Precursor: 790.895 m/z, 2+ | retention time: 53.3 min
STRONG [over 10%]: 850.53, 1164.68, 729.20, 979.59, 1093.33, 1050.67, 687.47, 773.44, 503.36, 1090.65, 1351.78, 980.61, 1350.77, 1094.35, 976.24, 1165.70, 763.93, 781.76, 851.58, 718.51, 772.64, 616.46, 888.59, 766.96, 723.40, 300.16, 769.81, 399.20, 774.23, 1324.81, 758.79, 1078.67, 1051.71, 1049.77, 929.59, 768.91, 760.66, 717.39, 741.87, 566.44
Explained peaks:
850.53	y7
1164.68	y10
979.59	y8
1050.67	y9
687.47	y6
503.36	y4
1351.78	y12 isotope
980.61	y8 isotope
1350.77	y12
1165.70	y10 isotope
781.76	precursor-H2O++
851.58	y7 isotope
616.46	y5
300.16	b3-H2O
399.20	b4-H2O
1078.67	b10
1051.71	y9 isotope
Top candidate: TESVNAEYALNEIK
Assignment confidence: 0.99
PTMs: none; Formula: C68H109N17O26; Intensity explained: 52%

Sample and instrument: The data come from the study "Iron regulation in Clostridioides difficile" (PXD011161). The biological source of the sample is Clostridioides difficile 050-P50-2011. Cells lysed by sonication in urea/thiourea/CHAPS buffer, acetone precipitation, SDS-PAGE with lanes cut into 10 slices, in-gel trypsin digestion; nanoLC (self-packed C18, 80 min acetic acid/acetonitrile gradient) on an Orbitrap Elite. Sample conditions: material: cells (cytoplasmic proteome); genotype: wild type; treatment: low iron; dose: 0.2 µM iron; time: exponential growth phase; medium: Clostridium difficile minimal medium (CDMM). Cleaved with trypsin. Spectra were acquired by CID fragmentation; the instrument was LTQ Orbitrap Elite. Fragment m/z values are accurate only to about 0.5.